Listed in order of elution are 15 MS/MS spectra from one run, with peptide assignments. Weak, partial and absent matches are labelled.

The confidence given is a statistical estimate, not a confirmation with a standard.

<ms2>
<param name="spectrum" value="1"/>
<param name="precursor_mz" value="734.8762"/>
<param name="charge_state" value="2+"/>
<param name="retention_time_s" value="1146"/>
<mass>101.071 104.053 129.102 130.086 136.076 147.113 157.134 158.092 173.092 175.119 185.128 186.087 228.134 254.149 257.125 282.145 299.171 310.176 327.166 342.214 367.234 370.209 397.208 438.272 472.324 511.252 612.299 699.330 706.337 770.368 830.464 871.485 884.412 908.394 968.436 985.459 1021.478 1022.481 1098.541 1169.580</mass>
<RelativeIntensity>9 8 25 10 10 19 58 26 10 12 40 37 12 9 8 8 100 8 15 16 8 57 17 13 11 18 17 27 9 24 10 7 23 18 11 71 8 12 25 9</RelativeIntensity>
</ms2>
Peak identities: 147.113 (y1), 310.176 (y2), 397.208 (y3), 511.252 (y4), 612.299 (y5), 699.330 (y6), 770.368 (y7), 884.412 (y8), 985.459 (y9), 1098.541 (y10), 1169.580 (y11), 185.128 (b2), 299.171 (b3), 370.209 (b4), 129.102 (y1-H2O), 130.086 (y1-NH3), 968.436 (y9-NH3), 282.145 (b3-NH3), 157.134 (a2), 342.214 (a4), 158.092 (int. NA-CO), 186.087 (int. NA), 228.134 (int. LN), 136.076 (Imm-Y)
Candidate peptides: {"ALNAITNASTNSYK as its M+1 isotope": "very high"}
Monoisotopic mass: 1466.7365 Da; Residues the ladder does not order: A1-L2

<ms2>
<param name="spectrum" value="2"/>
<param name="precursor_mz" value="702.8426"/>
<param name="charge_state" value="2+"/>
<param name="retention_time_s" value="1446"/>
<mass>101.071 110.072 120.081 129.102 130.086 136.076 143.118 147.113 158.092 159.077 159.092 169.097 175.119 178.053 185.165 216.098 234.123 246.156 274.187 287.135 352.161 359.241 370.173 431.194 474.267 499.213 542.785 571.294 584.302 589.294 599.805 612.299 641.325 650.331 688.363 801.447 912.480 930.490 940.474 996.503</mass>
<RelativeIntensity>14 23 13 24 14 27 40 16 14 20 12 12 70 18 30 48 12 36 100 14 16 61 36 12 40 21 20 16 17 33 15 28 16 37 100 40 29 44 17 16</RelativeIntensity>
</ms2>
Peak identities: 175.119 (y1), 246.156 (y2), 359.241 (y3), 474.267 (y4), 589.294 (y5), 688.363 (y6), 801.447 (y7), 930.490 (y8), 159.077 (b2), 216.098 (b3), 287.135 (b4), 158.092 (y1-NH3), 912.480 (y8-H2O), 431.194 (int. M(+57.02)EL)
Candidate peptides: {"TGGAM(+57.02)ELVDDLAR": "moderate"}

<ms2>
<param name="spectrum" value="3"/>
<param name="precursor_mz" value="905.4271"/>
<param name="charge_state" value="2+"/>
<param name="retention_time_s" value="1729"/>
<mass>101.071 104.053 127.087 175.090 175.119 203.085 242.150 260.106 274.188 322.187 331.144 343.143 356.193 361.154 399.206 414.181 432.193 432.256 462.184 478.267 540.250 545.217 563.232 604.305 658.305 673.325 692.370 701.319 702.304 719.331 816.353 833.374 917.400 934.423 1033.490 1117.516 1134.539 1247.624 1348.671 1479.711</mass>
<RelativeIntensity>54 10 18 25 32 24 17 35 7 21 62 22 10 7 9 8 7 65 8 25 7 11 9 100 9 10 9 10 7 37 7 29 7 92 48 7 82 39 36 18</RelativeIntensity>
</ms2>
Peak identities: 175.119 (y1), 274.188 (y2), 432.256 (y4), 604.305 (y6), 719.331 (y7), 833.374 (y8), 934.423 (y9), 1033.490 (y10), 1134.539 (y11), 1247.624 (y12), 1348.671 (y13), 1479.711 (y14), 203.085 (b2), 331.144 (b3), 462.184 (b4), 563.232 (b5), 701.319 (y7-H2O), 702.304 (y7-NH3), 816.353 (y8-NH3), 917.400 (y9-NH3), 1117.516 (y11-NH3), 545.217 (b5-H2O), 658.305 (b6-H2O), 175.090 (a2), 260.106 (int. MQ), 343.143 (int. QMT-H2O), 361.154 (int. QMT), 101.071 (Imm-Q), 104.053 (Imm-M)
Candidate peptides: {"AMQMTLTVTNN(+0.98)GDSAVR": "very high"}
Monoisotopic mass: 1808.8397 Da; Mass error: -0.0 ppm; Residues the ladder does not order: A1-M2, G12-D13, S14-A15

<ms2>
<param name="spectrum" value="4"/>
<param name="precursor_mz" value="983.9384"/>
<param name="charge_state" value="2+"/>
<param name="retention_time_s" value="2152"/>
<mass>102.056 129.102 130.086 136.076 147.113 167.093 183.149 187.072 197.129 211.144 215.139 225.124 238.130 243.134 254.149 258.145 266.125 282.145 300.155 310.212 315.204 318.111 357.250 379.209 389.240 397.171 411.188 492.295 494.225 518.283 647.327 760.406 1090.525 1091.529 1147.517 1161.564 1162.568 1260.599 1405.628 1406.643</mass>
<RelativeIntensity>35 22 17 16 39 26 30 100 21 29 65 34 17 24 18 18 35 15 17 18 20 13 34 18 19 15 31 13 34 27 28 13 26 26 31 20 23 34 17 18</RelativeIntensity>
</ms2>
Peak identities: 147.113 (y1), 389.240 (y3), 518.283 (y4), 647.327 (y5), 760.406 (y6), 1090.525 (y9), 1161.564 (y10), 1405.628 (y12), 243.134 (b2), 300.155 (b3), 129.102 (y1-H2O), 130.086 (y1-NH3), 258.145 (y2-H2O), 225.124 (b2-H2O), 282.145 (b3-H2O), 411.188 (b4-H2O), 102.056 (a1), 215.139 (a2), 187.072 (int. GE), 318.111 (int. GEM), 1091.529 (y9 13C), 1162.568 (y10 13C)
Candidate peptides: {"ELGEMDEASNEIEELEK as its M+2 isotope": "very high"}
Monoisotopic mass: 1963.8568 Da; Residues the ladder does not order: E1-L2, E4-M5, D6-E7, S9-E11, L15-E16

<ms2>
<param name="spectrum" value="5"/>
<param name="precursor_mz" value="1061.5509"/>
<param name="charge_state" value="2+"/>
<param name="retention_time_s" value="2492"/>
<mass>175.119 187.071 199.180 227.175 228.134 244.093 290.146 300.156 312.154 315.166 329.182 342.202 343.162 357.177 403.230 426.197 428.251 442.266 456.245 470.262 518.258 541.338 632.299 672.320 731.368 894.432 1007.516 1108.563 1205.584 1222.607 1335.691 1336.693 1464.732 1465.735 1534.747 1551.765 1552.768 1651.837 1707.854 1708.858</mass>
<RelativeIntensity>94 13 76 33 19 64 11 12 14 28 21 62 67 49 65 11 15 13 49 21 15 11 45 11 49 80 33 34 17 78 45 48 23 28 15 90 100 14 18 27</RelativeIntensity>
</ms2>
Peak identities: 175.119 (y1), 290.146 (y2), 403.230 (y3), 518.258 (y4), 632.299 (y5), 731.368 (y6), 894.432 (y7), 1007.516 (y8), 1108.563 (y9), 1222.607 (y10), 1335.691 (y11), 1464.732 (y12), 1551.765 (y13), 1707.854 (y15), 227.175 (b2), 342.202 (b3), 470.262 (b5), 1205.584 (y10-NH3), 1534.747 (y13-NH3), 199.180 (a2), 442.266 (a5), 187.071 (int. DA), 228.134 (int. IN), 244.093 (int. DAG), 300.156 (int. IDA), 315.166 (int. AGVS), 329.182 (int. INT), 343.162 (int. NDL), 357.177 (int. EIN), 1336.693 (y11 13C), 1465.735 (y12 13C), 1552.768 (y13 13C), 1708.858 (y15 13C)
Candidate peptides: {"LIDAGVSEINTLYVNDLDR as its M+2 isotope": "very high"}
Monoisotopic mass: 2119.0797 Da; Residues the ladder does not order: none

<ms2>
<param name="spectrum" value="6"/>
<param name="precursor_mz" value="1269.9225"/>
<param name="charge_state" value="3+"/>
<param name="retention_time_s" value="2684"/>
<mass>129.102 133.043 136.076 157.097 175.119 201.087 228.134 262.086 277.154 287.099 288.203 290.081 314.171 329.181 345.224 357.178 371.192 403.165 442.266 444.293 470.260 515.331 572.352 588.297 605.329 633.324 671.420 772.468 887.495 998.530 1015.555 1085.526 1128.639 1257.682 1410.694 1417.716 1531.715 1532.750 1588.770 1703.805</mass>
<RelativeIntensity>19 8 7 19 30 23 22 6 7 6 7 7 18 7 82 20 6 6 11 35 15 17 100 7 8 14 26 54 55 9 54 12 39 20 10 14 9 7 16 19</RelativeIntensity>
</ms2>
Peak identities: 175.119 (y1), 288.203 (y2), 345.224 (y3), 444.293 (y4), 515.331 (y5), 572.352 (y6), 671.420 (y7), 772.468 (y8), 887.495 (y9), 1015.555 (y10), 1128.639 (y11), 1257.682 (y12), 1417.716 (y13), 1588.770 (y15), 1703.805 (y16), 157.097 (b2), 228.134 (b3), 357.178 (b4), 470.260 (b5), 633.324 (b6), 1085.526 (b10), 1410.694 (b13), 998.530 (y10-NH3), 129.102 (a2), 329.181 (a4), 442.266 (a5), 605.329 (a6), 201.087 (int. AE), 262.086 (int. TC(+57.02)), 277.154 (int. LY), 287.099 (int. N(+0.98)GN), 290.081 (int. C(+57.02)E), 314.171 (int. AEL), 371.192 (int. ELQ), 403.165 (int. C(+57.02)EL), 133.043 (Imm-C(cam)), 136.076 (Imm-Y)
Candidate peptides: {"GVAELYISDHPLDC(+57.02)LTC(+57.02)SAN(+0.98)GNC(+57.02)ELQDTVGAVGLR as its M+2 isotope": "high"}
Monoisotopic mass: 3804.7393 Da; Residues the ladder does not order: G1-V2, I7-H10, P11-D13, C14-A19, G21-N22

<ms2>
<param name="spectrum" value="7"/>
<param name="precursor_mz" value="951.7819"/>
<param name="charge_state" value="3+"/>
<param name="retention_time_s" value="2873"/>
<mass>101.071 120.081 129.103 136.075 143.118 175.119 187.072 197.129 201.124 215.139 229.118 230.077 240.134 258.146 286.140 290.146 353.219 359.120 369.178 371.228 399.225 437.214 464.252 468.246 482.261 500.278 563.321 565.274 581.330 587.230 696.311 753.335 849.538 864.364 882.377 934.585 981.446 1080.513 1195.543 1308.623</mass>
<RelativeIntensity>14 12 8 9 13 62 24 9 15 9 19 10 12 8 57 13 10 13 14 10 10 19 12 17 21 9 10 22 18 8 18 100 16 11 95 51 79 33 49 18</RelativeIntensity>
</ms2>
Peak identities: 175.119 (y1), 290.146 (y2), 437.214 (y3), 565.274 (y4), 696.311 (y5), 753.335 (y6), 882.377 (y7), 981.446 (y8), 1080.513 (y9), 1195.543 (y10), 1308.623 (y11), 187.072 (b2), 286.140 (b3), 399.225 (b4), 864.364 (y7-H2O), 482.261 (b5-H2O), 581.330 (b6-H2O), 258.146 (a3), 371.228 (a4), 197.129 (int. IT-H2O), 201.124 (int. TV), 215.139 (int. IT), 229.118 (int. VE), 230.077 (int. ND), 359.120 (int. END), 101.071 (Imm-Q), 120.081 (Imm-F)
Candidate peptides: {"EGVITVEEGTGLENDLDVVEGMQFDR as its M+2 isotope": "high"}
Monoisotopic mass: 2850.3229 Da; Residues the ladder does not order: E1-G2, T5-D15

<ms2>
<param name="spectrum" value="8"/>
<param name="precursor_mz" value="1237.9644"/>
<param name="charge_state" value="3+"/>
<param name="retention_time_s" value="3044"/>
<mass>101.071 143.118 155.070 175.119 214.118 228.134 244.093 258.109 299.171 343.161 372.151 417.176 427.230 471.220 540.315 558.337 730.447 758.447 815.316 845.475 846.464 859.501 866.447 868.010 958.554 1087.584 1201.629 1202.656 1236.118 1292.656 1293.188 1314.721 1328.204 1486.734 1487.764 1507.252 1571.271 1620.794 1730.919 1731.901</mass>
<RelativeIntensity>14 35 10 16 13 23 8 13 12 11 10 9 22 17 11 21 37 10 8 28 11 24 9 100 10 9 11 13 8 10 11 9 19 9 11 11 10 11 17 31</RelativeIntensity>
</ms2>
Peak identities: 175.119 (y1), 730.447 (y6), 845.475 (y7), 868.010 (y15 2+), 1328.204 (y23 2+), 214.118 (b2), 343.161 (b3), 471.220 (b4), 859.501 (y15-NH3 2+), 228.134 (int. QV), 244.093 (int. NE), 258.109 (int. EQ), 372.151 (int. NEQ), 101.071 (Imm-Q)
Candidate peptides: {"VNEQVQEEVAIEEESFDPVLLRPVDDLELTVR as its M+2 isotope": "moderate", "VNEQVQ(+0.98)EEVAIEEESFDPVLLRPVDDLELTVR as its M+1 isotope": "very low"}

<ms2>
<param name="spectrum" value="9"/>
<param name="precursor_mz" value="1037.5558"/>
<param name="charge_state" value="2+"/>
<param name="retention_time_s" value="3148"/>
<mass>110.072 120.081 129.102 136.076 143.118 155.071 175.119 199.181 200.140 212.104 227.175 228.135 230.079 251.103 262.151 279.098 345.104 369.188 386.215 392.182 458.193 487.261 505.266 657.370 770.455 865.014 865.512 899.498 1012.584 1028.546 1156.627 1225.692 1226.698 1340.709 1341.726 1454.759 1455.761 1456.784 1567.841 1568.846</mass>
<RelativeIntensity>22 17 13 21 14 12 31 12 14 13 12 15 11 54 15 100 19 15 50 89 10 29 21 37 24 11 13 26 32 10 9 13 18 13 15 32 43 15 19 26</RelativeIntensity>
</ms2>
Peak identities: 175.119 (y1), 386.215 (y3), 487.261 (y4), 657.370 (y6), 770.455 (y7), 899.498 (y8), 1012.584 (y9), 1225.692 (y11), 1340.709 (y12), 1454.759 (y13), 1567.841 (y14), 279.098 (b2), 392.182 (b3), 505.266 (b4), 369.188 (y3-NH3), 251.103 (a2), 199.181 (int. LL-CO), 200.140 (int. LN-CO), 212.104 (int. PN), 227.175 (int. LL), 228.135 (int. LN), 230.079 (int. ND), 136.076 (Imm-Y), 1226.698 (y11 13C), 1455.761 (y13 13C), 1568.846 (y14 13C)
Candidate peptides: {"DYLLLNDNVIELGLTPNR as its M+2 isotope": "very high"}
Monoisotopic mass: 2071.0950 Da; Residues the ladder does not order: D1-Y2, N8-V9, G13-L14, P16-N17

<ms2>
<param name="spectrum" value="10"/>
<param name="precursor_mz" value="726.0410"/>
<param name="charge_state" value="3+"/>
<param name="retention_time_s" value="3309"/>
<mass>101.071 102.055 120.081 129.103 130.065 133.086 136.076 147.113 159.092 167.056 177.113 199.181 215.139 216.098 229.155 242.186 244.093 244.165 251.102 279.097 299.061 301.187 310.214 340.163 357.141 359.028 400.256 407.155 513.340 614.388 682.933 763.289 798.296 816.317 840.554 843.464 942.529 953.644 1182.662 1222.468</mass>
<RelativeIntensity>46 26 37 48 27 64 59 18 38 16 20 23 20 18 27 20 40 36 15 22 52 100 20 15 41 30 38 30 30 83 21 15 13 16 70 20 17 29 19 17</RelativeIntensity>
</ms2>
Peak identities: 147.113 (y1), 244.165 (y2), 301.187 (y3), 400.256 (y4), 513.340 (y5), 614.388 (y6), 840.554 (y8), 953.644 (y9), 279.097 (b2), 407.155 (b3), 763.289 (b7), 1222.468 (b11), 129.103 (y1-H2O), 251.102 (a2), 215.139 (int. LT), 216.098 (int. DQ-CO), 244.093 (int. DQ), 357.141 (int. PSGD), 101.071 (Imm-Q), 102.055 (Imm-E), 136.076 (Imm-Y), 159.092 (Imm-W)
Candidate peptides: {"YDQPSGDWGSELILTLVGPK as its M+1 isotope": "very high"}
Monoisotopic mass: 2174.0895 Da; Residues the ladder does not order: Y1-D2, P4-D7, W8-E11

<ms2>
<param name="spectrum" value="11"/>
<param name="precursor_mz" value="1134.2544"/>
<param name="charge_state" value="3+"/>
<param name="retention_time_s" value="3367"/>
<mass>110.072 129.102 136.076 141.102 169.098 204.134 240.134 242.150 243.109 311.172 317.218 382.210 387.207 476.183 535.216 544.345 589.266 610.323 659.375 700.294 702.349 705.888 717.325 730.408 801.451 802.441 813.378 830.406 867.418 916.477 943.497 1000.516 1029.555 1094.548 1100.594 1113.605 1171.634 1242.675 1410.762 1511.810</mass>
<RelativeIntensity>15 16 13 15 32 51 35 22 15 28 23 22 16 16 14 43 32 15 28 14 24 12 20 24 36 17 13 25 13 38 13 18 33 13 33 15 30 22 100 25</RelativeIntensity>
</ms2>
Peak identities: 204.134 (y2), 317.218 (y3), 544.345 (y6), 659.375 (y7), 730.408 (y8), 801.451 (y9), 916.477 (y10), 1029.555 (y11), 1100.594 (y12), 1171.634 (y13), 1242.675 (y14), 1410.762 (y16), 705.888 (y16 2+), 1511.810 (y17), 242.150 (b2), 717.325 (b6), 830.406 (b7), 943.497 (b8), 1000.516 (b9), 1113.605 (b10), 129.102 (y1-H2O), 311.172 (b3-H2O), 700.294 (b6-NH3), 813.378 (b7-NH3), 141.102 (int. PA-CO), 169.098 (int. PA), 240.134 (int. PAA), 243.109 (int. NQ), 382.210 (int. PAAAA), 387.207 (int. C(+57.02)LL), 476.183 (int. SDC(+57.02)L), 535.216 (int. YENQ), 136.076 (Imm-Y)
Candidate peptides: {"LQSDC(+57.02)LLLGIYENQQLTPAAAALDAAN(+0.98)GGLIGK as its M+1 isotope": "high"}
Monoisotopic mass: 3398.7392 Da; Residues the ladder does not order: L1-Q2, S3-L6, Y11-L16, P18-A19, G28-L30, G32-K33

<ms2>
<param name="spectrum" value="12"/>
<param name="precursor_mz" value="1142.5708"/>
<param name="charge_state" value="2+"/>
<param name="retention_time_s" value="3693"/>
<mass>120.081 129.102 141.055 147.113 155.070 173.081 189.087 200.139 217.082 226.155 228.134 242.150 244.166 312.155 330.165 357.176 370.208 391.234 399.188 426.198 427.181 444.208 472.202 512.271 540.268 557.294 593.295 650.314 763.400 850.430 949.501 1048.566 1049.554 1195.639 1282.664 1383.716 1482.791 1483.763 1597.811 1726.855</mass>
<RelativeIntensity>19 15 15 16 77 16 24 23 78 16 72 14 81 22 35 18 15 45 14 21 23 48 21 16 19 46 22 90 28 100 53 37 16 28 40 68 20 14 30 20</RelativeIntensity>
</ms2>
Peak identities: 147.113 (y1), 244.166 (y2), 391.234 (y3), 593.295 (y5), 650.314 (y6), 763.400 (y7), 850.430 (y8), 949.501 (y9), 1048.566 (y10), 1195.639 (y11), 1282.664 (y12), 1383.716 (y13), 1482.791 (y14), 1597.811 (y15), 1726.855 (y16), 217.082 (b2), 330.165 (b3), 444.208 (b4), 557.294 (b5), 129.102 (y1-H2O), 226.155 (y2-H2O), 312.155 (b3-H2O), 426.198 (b4-H2O), 427.181 (b4-NH3), 540.268 (b5-NH3), 189.087 (a2), 200.139 (int. LN-CO), 228.134 (int. LN), 357.176 (int. ELN), 472.202 (int. NLED), 120.081 (Imm-F)
Candidate peptides: {"SELNLEDVTSFVVSIGSDFPK as its M+1 isotope": "very high"}
Monoisotopic mass: 2282.1318 Da; Residues the ladder does not order: S1-E2, S17-D18

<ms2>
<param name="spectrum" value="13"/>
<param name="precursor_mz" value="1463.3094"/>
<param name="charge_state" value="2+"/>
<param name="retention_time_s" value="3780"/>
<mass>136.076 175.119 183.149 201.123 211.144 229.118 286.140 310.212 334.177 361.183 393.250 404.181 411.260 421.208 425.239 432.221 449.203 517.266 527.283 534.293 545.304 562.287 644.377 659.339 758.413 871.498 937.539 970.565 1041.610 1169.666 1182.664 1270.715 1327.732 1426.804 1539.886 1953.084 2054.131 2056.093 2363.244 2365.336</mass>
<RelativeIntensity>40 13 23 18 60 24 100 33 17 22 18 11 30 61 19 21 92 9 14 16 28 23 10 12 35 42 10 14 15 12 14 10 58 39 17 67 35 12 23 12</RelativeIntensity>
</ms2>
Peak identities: 175.119 (y1), 361.183 (y3), 432.221 (y4), 545.304 (y5), 644.377 (y6), 758.413 (y7), 970.565 (y9), 1041.610 (y10), 1169.666 (y11), 1270.715 (y12), 1327.732 (y13), 1426.804 (y14), 1539.886 (y15), 1953.084 (y19), 229.118 (b2), 286.140 (b3), 449.203 (b4), 562.287 (b5), 659.339 (b6), 871.498 (b8), 2054.131 (b20), 201.123 (a2), 421.208 (a4), 534.293 (a5), 183.149 (int. IP-CO), 211.144 (int. IP), 310.212 (int. PLV), 334.177 (int. LGY), 411.260 (int. PLVT), 527.283 (int. PTSQI), 136.076 (Imm-Y)
Candidate peptides: {"DLGYIPLVTPTSQIVGTQAVLNVLAGER as its M+1 isotope": "very high"}
Monoisotopic mass: 2923.6019 Da; Residues the ladder does not order: D1-L2, L7-V8, P10-Q13, G26-E27

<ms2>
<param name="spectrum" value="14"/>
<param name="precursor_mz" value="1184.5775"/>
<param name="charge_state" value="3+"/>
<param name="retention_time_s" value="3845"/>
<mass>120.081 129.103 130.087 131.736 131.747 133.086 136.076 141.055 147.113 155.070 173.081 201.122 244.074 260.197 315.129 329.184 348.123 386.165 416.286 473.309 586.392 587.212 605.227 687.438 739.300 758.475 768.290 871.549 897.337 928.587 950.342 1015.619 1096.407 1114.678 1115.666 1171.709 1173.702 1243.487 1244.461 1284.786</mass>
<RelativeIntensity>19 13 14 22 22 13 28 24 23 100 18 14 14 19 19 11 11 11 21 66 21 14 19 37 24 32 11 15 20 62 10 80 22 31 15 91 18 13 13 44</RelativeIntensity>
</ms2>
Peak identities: 147.113 (y1), 260.197 (y2), 416.286 (y4), 473.309 (y5), 586.392 (y6), 687.438 (y7), 758.475 (y8), 871.549 (y9), 928.587 (y10), 1015.619 (y11), 1114.678 (y12), 1171.709 (y13), 1284.786 (y14), 348.123 (b3), 605.227 (b6), 768.290 (b7), 897.337 (b8), 1096.407 (b11), 1243.487 (b12), 129.103 (y1-H2O), 130.087 (y1-NH3), 587.212 (b6-H2O), 950.342 (b9-H2O), 201.122 (int. TV), 315.129 (int. AGAD), 329.184 (int. SGLA), 120.081 (Imm-F), 136.076 (Imm-Y)
Candidate peptides: {"TMDAGEYEAGAFYAAGADIC(+57.02)TVLGVSGLATIGGVIK as its M+3 isotope": "high"}
Monoisotopic mass: 3547.7215 Da; Residues the ladder does not order: T1-D3, A4-E6, A9-A11, Y13-V22, G33-V34

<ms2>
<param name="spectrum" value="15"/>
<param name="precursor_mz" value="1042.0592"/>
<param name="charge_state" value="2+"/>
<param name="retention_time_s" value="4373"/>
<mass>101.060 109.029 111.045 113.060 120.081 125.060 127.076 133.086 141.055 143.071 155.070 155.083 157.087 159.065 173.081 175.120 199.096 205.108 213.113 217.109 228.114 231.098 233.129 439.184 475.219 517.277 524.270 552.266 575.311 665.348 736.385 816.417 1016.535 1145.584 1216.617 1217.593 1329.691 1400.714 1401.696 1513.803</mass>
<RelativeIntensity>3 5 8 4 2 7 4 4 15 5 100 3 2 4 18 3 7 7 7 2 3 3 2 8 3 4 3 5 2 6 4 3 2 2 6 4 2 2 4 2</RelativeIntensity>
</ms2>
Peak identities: 175.120 (y1), 517.277 (y4), 816.417 (y7), 1016.535 (y9), 1145.584 (y10), 1216.617 (y11), 1329.691 (y12), 665.348 (y12 2+), 1400.714 (y13), 1513.803 (y14), 439.184 (b4-NH3), 552.266 (b5-NH3), 736.385 (b7-NH3)
Candidate peptides: {"QPTEIIAIAESLGLENIDR as its M+1 isotope": "very high"}
Monoisotopic mass: 2081.1004 Da; Residues the ladder does not order: Q1-I5, S11-L12, G13-E15, N16-D18

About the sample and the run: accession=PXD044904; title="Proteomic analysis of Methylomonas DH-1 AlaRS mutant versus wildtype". The specimen is from Methylomonas sp. Sample conditions: strain: DH-1; material: cells; medium: nitrate mineral salts medium with 20% methane. The protease used was trypsin. Precursors were fragmented using HCD; instrument: Q Exactive Plus.